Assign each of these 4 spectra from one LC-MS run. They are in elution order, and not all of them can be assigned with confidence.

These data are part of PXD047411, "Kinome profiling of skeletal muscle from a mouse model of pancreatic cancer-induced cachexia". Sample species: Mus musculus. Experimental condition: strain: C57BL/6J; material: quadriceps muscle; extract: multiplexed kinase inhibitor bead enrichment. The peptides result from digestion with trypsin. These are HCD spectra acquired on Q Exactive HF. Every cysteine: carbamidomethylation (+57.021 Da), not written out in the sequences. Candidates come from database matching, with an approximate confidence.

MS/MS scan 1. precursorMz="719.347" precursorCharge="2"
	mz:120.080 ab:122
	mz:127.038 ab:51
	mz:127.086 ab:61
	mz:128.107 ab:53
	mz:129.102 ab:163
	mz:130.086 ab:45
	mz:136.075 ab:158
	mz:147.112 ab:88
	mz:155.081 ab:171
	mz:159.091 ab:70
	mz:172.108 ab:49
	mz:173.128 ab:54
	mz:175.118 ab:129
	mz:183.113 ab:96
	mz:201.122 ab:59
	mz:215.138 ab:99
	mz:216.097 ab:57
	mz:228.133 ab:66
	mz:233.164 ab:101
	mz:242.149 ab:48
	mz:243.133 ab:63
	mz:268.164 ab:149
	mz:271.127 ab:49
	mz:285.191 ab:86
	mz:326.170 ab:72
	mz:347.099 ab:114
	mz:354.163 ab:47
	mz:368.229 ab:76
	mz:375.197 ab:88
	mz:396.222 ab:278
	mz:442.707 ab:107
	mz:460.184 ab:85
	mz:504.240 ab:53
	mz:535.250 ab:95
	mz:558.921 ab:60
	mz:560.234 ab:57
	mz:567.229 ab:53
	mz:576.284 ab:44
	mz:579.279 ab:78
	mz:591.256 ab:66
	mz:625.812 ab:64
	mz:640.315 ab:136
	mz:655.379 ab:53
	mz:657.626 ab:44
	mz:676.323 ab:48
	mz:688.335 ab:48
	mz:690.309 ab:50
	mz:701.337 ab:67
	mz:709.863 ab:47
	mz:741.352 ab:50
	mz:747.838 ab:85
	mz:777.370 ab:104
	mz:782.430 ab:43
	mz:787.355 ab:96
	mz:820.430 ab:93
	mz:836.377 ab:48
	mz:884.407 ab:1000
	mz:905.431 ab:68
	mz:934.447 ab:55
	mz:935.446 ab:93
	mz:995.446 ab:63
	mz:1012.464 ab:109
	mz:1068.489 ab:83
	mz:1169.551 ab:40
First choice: ASPGLQPPAEDEAR
Estimated probability: 99%
Peak labels:
	mz:120.080 ab:122 <unassigned>
	mz:127.038 ab:51 <unassigned>
	mz:127.086 ab:61 <unassigned>
	mz:128.107 ab:53 <unassigned>
	mz:129.102 ab:163 <unassigned>
	mz:130.086 ab:45 <unassigned>
	mz:136.075 ab:158 <unassigned>
	mz:147.112 ab:88 <unassigned>
	mz:155.081 ab:171 <unassigned>
	mz:159.091 ab:70 <unassigned>
	mz:172.108 ab:49 <unassigned>
	mz:173.128 ab:54 <unassigned>
	mz:175.118 ab:129 <y1>
	mz:183.113 ab:96 <unassigned>
	mz:201.122 ab:59 <unassigned>
	mz:215.138 ab:99 <unassigned>
	mz:216.097 ab:57 <unassigned>
	mz:228.133 ab:66 <a3>
	mz:233.164 ab:101 <unassigned>
	mz:242.149 ab:48 <unassigned>
	mz:243.133 ab:63 <unassigned>
	mz:268.164 ab:149 <internal PGL>
	mz:271.127 ab:49 <unassigned>
	mz:285.191 ab:86 <unassigned>
	mz:326.170 ab:72 <unassigned>
	mz:347.099 ab:114 <unassigned>
	mz:354.163 ab:47 <unassigned>
	mz:368.229 ab:76 <unassigned>
	mz:375.197 ab:88 <y3>
	mz:396.222 ab:278 <internal PGLQ>
	mz:442.707 ab:107 <y8(2+)>
	mz:460.184 ab:85 <unassigned>
	mz:504.240 ab:53 <unassigned>
	mz:535.250 ab:95 <unassigned>
	mz:558.921 ab:60 <unassigned>
	mz:560.234 ab:57 <unassigned>
	mz:567.229 ab:53 <unassigned>
	mz:576.284 ab:44 <unassigned>
	mz:579.279 ab:78 <unassigned>
	mz:591.256 ab:66 <unassigned>
	mz:625.812 ab:64 <unassigned>
	mz:640.315 ab:136 <y12(2+)>
	mz:655.379 ab:53 <unassigned>
	mz:657.626 ab:44 <unassigned>
	mz:676.323 ab:48 <unassigned>
	mz:688.335 ab:48 <unassigned>
	mz:690.309 ab:50 <y6>
	mz:701.337 ab:67 <unassigned>
	mz:709.863 ab:47 <unassigned>
	mz:741.352 ab:50 <unassigned>
	mz:747.838 ab:85 <unassigned>
	mz:777.370 ab:104 <unassigned>
	mz:782.430 ab:43 <unassigned>
	mz:787.355 ab:96 <y7>
	mz:820.430 ab:93 <unassigned>
	mz:836.377 ab:48 <unassigned>
	mz:884.407 ab:1000 <y8>
	mz:905.431 ab:68 <unassigned>
	mz:934.447 ab:55 <unassigned>
	mz:935.446 ab:93 <unassigned>
	mz:995.446 ab:63 <y9-17>
	mz:1012.464 ab:109 <y9>
	mz:1068.489 ab:83 <unassigned>
	mz:1169.551 ab:40 <unassigned>

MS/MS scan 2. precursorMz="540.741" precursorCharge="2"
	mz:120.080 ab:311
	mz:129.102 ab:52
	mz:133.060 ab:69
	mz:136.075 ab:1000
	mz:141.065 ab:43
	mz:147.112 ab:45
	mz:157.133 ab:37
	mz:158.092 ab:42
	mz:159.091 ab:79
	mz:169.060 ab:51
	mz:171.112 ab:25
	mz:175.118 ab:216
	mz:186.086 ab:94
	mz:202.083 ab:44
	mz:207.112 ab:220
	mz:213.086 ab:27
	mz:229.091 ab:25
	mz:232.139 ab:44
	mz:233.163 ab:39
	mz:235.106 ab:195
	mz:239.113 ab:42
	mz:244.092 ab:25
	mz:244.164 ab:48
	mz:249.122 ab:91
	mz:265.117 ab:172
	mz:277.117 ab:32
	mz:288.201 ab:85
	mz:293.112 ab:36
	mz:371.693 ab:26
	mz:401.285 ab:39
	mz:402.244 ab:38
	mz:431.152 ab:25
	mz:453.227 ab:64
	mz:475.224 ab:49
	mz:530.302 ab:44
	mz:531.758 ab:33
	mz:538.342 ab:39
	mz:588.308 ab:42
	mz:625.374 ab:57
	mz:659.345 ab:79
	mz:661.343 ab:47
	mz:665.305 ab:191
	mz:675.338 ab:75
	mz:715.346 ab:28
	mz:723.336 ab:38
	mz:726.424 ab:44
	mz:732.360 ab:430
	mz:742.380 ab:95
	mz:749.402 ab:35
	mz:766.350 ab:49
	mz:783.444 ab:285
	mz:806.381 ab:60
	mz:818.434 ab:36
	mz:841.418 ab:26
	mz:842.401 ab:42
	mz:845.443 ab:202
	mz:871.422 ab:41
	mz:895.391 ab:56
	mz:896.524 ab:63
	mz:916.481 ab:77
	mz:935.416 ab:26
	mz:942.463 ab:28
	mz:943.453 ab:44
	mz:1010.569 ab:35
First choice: ANETPDFMR
Estimated probability: 99%
Peak labels:
	mz:120.080 ab:311 <immonium F>
	mz:129.102 ab:52 <unassigned>
	mz:133.060 ab:69 <unassigned>
	mz:136.075 ab:1000 <unassigned>
	mz:141.065 ab:43 <unassigned>
	mz:147.112 ab:45 <unassigned>
	mz:157.133 ab:37 <unassigned>
	mz:158.092 ab:42 <a2>
	mz:159.091 ab:79 <unassigned>
	mz:169.060 ab:51 <b2-17>
	mz:171.112 ab:25 <unassigned>
	mz:175.118 ab:216 <y1>
	mz:186.086 ab:94 <b2>
	mz:202.083 ab:44 <unassigned>
	mz:207.112 ab:220 <unassigned>
	mz:213.086 ab:27 <unassigned>
	mz:229.091 ab:25 <unassigned>
	mz:232.139 ab:44 <unassigned>
	mz:233.163 ab:39 <unassigned>
	mz:235.106 ab:195 <unassigned>
	mz:239.113 ab:42 <unassigned>
	mz:244.092 ab:25 <unassigned>
	mz:244.164 ab:48 <unassigned>
	mz:249.122 ab:91 <unassigned>
	mz:265.117 ab:172 <unassigned>
	mz:277.117 ab:32 <unassigned>
	mz:288.201 ab:85 <unassigned>
	mz:293.112 ab:36 <unassigned>
	mz:371.693 ab:26 <unassigned>
	mz:401.285 ab:39 <unassigned>
	mz:402.244 ab:38 <unassigned>
	mz:431.152 ab:25 <unassigned>
	mz:453.227 ab:64 <y3>
	mz:475.224 ab:49 <unassigned>
	mz:530.302 ab:44 <unassigned>
	mz:531.758 ab:33 <unassigned>
	mz:538.342 ab:39 <unassigned>
	mz:588.308 ab:42 <unassigned>
	mz:625.374 ab:57 <unassigned>
	mz:659.345 ab:79 <unassigned>
	mz:661.343 ab:47 <unassigned>
	mz:665.305 ab:191 <y5>
	mz:675.338 ab:75 <unassigned>
	mz:715.346 ab:28 <unassigned>
	mz:723.336 ab:38 <unassigned>
	mz:726.424 ab:44 <unassigned>
	mz:732.360 ab:430 <unassigned>
	mz:742.380 ab:95 <unassigned>
	mz:749.402 ab:35 <unassigned>
	mz:766.350 ab:49 <y6>
	mz:783.444 ab:285 <unassigned>
	mz:806.381 ab:60 <unassigned>
	mz:818.434 ab:36 <unassigned>
	mz:841.418 ab:26 <unassigned>
	mz:842.401 ab:42 <unassigned>
	mz:845.443 ab:202 <unassigned>
	mz:871.422 ab:41 <unassigned>
	mz:895.391 ab:56 <y7>
	mz:896.524 ab:63 <unassigned>
	mz:916.481 ab:77 <unassigned>
	mz:935.416 ab:26 <unassigned>
	mz:942.463 ab:28 <unassigned>
	mz:943.453 ab:44 <unassigned>
	mz:1010.569 ab:35 <unassigned>

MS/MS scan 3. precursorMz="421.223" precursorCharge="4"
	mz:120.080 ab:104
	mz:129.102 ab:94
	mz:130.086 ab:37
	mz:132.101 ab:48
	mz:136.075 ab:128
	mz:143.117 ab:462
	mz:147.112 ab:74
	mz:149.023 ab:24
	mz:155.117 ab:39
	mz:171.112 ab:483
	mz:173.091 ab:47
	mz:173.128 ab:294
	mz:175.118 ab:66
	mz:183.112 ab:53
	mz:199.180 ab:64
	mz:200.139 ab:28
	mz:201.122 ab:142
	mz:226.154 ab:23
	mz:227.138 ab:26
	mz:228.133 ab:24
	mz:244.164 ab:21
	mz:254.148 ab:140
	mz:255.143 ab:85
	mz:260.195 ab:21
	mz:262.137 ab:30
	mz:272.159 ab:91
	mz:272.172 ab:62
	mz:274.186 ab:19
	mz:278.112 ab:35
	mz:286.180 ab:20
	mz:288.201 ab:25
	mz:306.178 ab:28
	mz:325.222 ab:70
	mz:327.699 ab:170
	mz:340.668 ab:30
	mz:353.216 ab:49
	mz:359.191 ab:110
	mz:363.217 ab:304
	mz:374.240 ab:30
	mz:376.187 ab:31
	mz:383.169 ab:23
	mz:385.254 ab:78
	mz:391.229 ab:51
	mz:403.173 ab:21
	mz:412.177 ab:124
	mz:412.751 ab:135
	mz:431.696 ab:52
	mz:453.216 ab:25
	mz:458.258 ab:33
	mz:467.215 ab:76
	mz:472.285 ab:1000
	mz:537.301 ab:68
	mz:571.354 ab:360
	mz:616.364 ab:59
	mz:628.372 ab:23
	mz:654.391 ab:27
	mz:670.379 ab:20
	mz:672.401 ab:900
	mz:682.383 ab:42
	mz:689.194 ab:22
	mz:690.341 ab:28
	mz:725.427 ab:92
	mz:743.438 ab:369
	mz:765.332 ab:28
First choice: M[Oxidation]THLHEPAVLYNLK
Estimated probability: 75%
Peak labels:
	mz:120.080 ab:104 <unassigned>
	mz:129.102 ab:94 <y1-18>
	mz:130.086 ab:37 <y1-17>
	mz:132.101 ab:48 <unassigned>
	mz:136.075 ab:128 <immonium Y>
	mz:143.117 ab:462 <unassigned>
	mz:147.112 ab:74 <y1>
	mz:149.023 ab:24 <unassigned>
	mz:155.117 ab:39 <unassigned>
	mz:171.112 ab:483 <unassigned>
	mz:173.091 ab:47 <unassigned>
	mz:173.128 ab:294 <unassigned>
	mz:175.118 ab:66 <unassigned>
	mz:183.112 ab:53 <unassigned>
	mz:199.180 ab:64 <unassigned>
	mz:200.139 ab:28 <unassigned>
	mz:201.122 ab:142 <unassigned>
	mz:226.154 ab:23 <unassigned>
	mz:227.138 ab:26 <unassigned>
	mz:228.133 ab:24 <unassigned>
	mz:244.164 ab:21 <unassigned>
	mz:254.148 ab:140 <unassigned>
	mz:255.143 ab:85 <unassigned>
	mz:260.195 ab:21 <y2>
	mz:262.137 ab:30 <unassigned>
	mz:272.159 ab:91 <unassigned>
	mz:272.172 ab:62 <unassigned>
	mz:274.186 ab:19 <unassigned>
	mz:278.112 ab:35 <unassigned>
	mz:286.180 ab:20 <unassigned>
	mz:288.201 ab:25 <unassigned>
	mz:306.178 ab:28 <unassigned>
	mz:325.222 ab:70 <unassigned>
	mz:327.699 ab:170 <unassigned>
	mz:340.668 ab:30 <unassigned>
	mz:353.216 ab:49 <unassigned>
	mz:359.191 ab:110 <unassigned>
	mz:363.217 ab:304 <unassigned>
	mz:374.240 ab:30 <y3>
	mz:376.187 ab:31 <unassigned>
	mz:383.169 ab:23 <b6(2+)>
	mz:385.254 ab:78 <unassigned>
	mz:391.229 ab:51 <unassigned>
	mz:403.173 ab:21 <unassigned>
	mz:412.177 ab:124 <unassigned>
	mz:412.751 ab:135 <unassigned>
	mz:431.696 ab:52 <b7(2+)>
	mz:453.216 ab:25 <unassigned>
	mz:458.258 ab:33 <unassigned>
	mz:467.215 ab:76 <b8(2+)>
	mz:472.285 ab:1000 <unassigned>
	mz:537.301 ab:68 <y4>
	mz:571.354 ab:360 <unassigned>
	mz:616.364 ab:59 <unassigned>
	mz:628.372 ab:23 <unassigned>
	mz:654.391 ab:27 <unassigned>
	mz:670.379 ab:20 <unassigned>
	mz:672.401 ab:900 <unassigned>
	mz:682.383 ab:42 <unassigned>
	mz:689.194 ab:22 <unassigned>
	mz:690.341 ab:28 <unassigned>
	mz:725.427 ab:92 <unassigned>
	mz:743.438 ab:369 <unassigned>
	mz:765.332 ab:28 <b6>

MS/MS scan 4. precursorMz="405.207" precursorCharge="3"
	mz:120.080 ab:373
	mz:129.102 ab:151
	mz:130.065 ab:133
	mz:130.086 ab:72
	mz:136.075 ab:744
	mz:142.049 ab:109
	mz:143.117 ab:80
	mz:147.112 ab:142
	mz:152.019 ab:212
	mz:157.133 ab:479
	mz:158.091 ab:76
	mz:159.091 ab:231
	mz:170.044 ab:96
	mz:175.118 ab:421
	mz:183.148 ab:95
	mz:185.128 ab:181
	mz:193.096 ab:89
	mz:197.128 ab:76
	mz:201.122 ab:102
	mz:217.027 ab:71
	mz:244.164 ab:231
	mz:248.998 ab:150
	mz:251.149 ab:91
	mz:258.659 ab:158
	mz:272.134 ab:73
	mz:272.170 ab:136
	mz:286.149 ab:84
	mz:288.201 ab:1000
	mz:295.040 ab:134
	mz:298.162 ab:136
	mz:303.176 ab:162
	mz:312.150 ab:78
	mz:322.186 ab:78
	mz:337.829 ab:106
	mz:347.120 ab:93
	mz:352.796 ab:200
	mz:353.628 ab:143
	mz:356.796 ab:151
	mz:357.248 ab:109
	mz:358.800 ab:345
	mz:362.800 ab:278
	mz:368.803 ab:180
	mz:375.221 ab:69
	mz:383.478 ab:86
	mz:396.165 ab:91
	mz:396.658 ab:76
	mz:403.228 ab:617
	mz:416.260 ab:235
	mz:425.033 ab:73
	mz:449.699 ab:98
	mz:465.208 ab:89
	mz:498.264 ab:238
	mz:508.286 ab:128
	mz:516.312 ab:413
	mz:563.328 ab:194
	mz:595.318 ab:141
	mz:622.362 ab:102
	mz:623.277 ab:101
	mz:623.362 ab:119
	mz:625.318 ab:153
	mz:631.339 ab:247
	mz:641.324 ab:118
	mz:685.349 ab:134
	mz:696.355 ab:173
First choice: PTHEWFLQR
Estimated probability: 85%
Peak labels:
	mz:120.080 ab:373 <immonium F>
	mz:129.102 ab:151 <unassigned>
	mz:130.065 ab:133 <unassigned>
	mz:130.086 ab:72 <unassigned>
	mz:136.075 ab:744 <unassigned>
	mz:142.049 ab:109 <unassigned>
	mz:143.117 ab:80 <unassigned>
	mz:147.112 ab:142 <unassigned>
	mz:152.019 ab:212 <unassigned>
	mz:157.133 ab:479 <unassigned>
	mz:158.091 ab:76 <y1-17>
	mz:159.091 ab:231 <immonium W>
	mz:170.044 ab:96 <unassigned>
	mz:175.118 ab:421 <y1>
	mz:183.148 ab:95 <unassigned>
	mz:185.128 ab:181 <unassigned>
	mz:193.096 ab:89 <unassigned>
	mz:197.128 ab:76 <unassigned>
	mz:201.122 ab:102 <unassigned>
	mz:217.027 ab:71 <unassigned>
	mz:244.164 ab:231 <unassigned>
	mz:248.998 ab:150 <unassigned>
	mz:251.149 ab:91 <unassigned>
	mz:258.659 ab:158 <unassigned>
	mz:272.134 ab:73 <unassigned>
	mz:272.170 ab:136 <unassigned>
	mz:286.149 ab:84 <y2-17>
	mz:288.201 ab:1000 <unassigned>
	mz:295.040 ab:134 <unassigned>
	mz:298.162 ab:136 <unassigned>
	mz:303.176 ab:162 <y2>
	mz:312.150 ab:78 <unassigned>
	mz:322.186 ab:78 <unassigned>
	mz:337.829 ab:106 <unassigned>
	mz:347.120 ab:93 <unassigned>
	mz:352.796 ab:200 <unassigned>
	mz:353.628 ab:143 <unassigned>
	mz:356.796 ab:151 <unassigned>
	mz:357.248 ab:109 <unassigned>
	mz:358.800 ab:345 <unassigned>
	mz:362.800 ab:278 <unassigned>
	mz:368.803 ab:180 <unassigned>
	mz:375.221 ab:69 <unassigned>
	mz:383.478 ab:86 <unassigned>
	mz:396.165 ab:91 <unassigned>
	mz:396.658 ab:76 <unassigned>
	mz:403.228 ab:617 <unassigned>
	mz:416.260 ab:235 <y3>
	mz:425.033 ab:73 <unassigned>
	mz:449.699 ab:98 <unassigned>
	mz:465.208 ab:89 <b4>
	mz:498.264 ab:238 <unassigned>
	mz:508.286 ab:128 <unassigned>
	mz:516.312 ab:413 <unassigned>
	mz:563.328 ab:194 <y4>
	mz:595.318 ab:141 <unassigned>
	mz:622.362 ab:102 <unassigned>
	mz:623.277 ab:101 <unassigned>
	mz:623.362 ab:119 <unassigned>
	mz:625.318 ab:153 <unassigned>
	mz:631.339 ab:247 <unassigned>
	mz:641.324 ab:118 <unassigned>
	mz:685.349 ab:134 <unassigned>
	mz:696.355 ab:173 <unassigned>